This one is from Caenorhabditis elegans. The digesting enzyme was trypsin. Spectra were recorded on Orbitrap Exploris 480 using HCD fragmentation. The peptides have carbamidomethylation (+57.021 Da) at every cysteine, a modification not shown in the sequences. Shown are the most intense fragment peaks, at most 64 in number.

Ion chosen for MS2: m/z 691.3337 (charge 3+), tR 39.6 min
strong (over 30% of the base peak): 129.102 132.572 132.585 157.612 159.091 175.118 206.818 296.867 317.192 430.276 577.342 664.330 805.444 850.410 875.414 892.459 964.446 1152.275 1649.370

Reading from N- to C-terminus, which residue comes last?
R = arginine.

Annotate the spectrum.
175.118 y1 | 317.192 y3 | 430.276 y4 | 577.342 y5 | 805.444 y7 | 892.459 y8 | 664.330 b6 | 850.410 b7 | 964.446 b8 | 159.091 imm. W

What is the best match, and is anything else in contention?
1. KYATEAWNTDSNNFLAAR (99%)